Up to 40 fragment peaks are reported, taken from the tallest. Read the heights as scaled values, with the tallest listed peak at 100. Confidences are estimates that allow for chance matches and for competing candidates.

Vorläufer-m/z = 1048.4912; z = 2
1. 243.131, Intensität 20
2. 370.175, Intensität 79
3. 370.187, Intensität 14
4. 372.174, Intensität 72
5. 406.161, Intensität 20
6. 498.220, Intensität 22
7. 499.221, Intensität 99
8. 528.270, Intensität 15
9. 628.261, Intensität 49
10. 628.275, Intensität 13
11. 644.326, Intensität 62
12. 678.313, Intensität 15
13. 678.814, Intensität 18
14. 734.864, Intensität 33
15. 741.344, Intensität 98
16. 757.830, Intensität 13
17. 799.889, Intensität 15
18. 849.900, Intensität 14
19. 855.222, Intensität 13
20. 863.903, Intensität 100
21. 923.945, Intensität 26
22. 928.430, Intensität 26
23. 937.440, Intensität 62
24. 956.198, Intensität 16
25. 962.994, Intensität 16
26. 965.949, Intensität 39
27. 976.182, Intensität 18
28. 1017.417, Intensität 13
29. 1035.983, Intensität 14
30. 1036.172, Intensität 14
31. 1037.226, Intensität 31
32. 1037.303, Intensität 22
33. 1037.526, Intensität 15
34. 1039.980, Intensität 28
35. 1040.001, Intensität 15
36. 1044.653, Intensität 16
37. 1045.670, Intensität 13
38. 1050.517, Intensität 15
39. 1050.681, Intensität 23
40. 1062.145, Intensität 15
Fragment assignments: 370.175: y3 | 499.221: y4 | 628.261: y5 | 741.344: y6 | 243.131: b2 | 372.174: b3 | 644.326: b6 | 678.313: b13++ | 734.864: b14++ | 863.903: b16++ | 937.440: b17++ | 965.949: b18++ | 498.220: b5-H2O | 928.430: b17-H2O++ | 1039.980: precursor-NH3++ | 406.161: internal EEF | 678.814: b13++ M+1
Peptide: IEEGSKPEDVDGVLEEFGF (confidence 0.99)
Calculated monoisotopic mass: 2094.9633 Da
Backbone bonds with an ion: 9 of 18
Protein match: Peroxisomal bifunctional enzyme (Ehhadh, Q9DBM2)
Position in protein: 491-509
Taxon: Mus musculus
Neutral mass: 2094.968 Da
Order not shown by the fragments: I1-E2, G4-K6, P7-V13

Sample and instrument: Source organism: Mus musculus. Experimental condition: material: kidney; extract: endogenous peptide extract. Protease treatment was omitted before the peptides were measured. Instrument for these spectra: timsTOF HT.